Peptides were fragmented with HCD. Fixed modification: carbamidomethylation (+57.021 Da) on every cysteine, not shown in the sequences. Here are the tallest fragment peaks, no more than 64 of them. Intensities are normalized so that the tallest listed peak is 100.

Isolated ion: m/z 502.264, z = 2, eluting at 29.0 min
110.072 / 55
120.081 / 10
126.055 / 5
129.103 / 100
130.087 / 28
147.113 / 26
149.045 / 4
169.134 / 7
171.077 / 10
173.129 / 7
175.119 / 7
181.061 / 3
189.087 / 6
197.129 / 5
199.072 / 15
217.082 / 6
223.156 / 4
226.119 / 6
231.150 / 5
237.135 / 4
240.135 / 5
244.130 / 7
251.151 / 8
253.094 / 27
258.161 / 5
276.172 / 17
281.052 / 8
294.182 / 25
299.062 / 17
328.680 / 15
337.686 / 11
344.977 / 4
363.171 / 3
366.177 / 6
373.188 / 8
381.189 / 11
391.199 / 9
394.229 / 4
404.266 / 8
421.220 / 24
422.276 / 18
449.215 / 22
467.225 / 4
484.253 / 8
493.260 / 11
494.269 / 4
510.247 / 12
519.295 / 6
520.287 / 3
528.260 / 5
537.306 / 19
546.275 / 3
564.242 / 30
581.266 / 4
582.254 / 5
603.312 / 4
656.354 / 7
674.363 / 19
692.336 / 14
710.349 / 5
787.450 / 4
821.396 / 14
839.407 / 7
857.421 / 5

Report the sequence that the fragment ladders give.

Precursor at m/z 502.264 and 2+, hence neutral mass 1002.513 Da.

The y-ion series, read from the C-terminus, with a start of 19.018 (water plus a proton):
y1 147.113: +128.095 = K
y2 294.182: +147.069 = F
y3 422.276: +128.094 = K
y4 537.306: +115.030 = D
y5 674.363: +137.057 = H
y6 787.450: +113.087 = L/I
Taking the last y ion from MH+ leaves 216.07 = a gap (could be D + T, or E + S, in either order)

Stepping through the b ions from the N-terminus, beginning from a proton (1.007):
b2 217.082: +216.075 = a gap (could be D + T, or E + S, in either order)
b4 467.225: +250.143 = a gap (could be H + L/I, in either order)
b5 582.254: +115.029 = D
b6 710.349: +128.095 = K
b7 857.421: +147.072 = F
What remains between the final b ion and the whole peptide (MH+, less water)? 128.09 = K

Result: [gap 216.075]LHDKFK, incomplete where a mass is shown. Read L as L or I.

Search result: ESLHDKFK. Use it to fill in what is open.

216.075: ES, 216.075 by calculation
The peptide's calculated mass is 1002.513 Da.

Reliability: firm
Annotated peaks: imm H at 110.072; imm F at 120.081; y1-18 at 129.103; y1-17 at 130.087; y1 at 147.113; a2 at 189.087; b2-18 at 199.072; b2 at 217.082; int. LH-28 at 223.156; int. DK at 244.130; int. LH at 251.151; int. HD at 253.094; y2-18 at 276.172; y2 at 294.182; y5-18^2 at 328.680; y5^2 at 337.686; int. LHD at 366.177; int. HDK at 381.189; int. DKF at 391.199; y6^2 at 394.229; y3-18 at 404.266; y3 at 422.276; b4-18 at 449.215; b4 at 467.225; prec-18^2 at 493.260; y4-18 at 519.295; int. HDKF at 528.260; y4 at 537.306; b5-18 at 564.242; b5 at 582.254; y5-18 at 656.354; y5 at 674.363; b6-18 at 692.336; b6 at 710.349; y6 at 787.450; b7-18 at 839.407; b7 at 857.421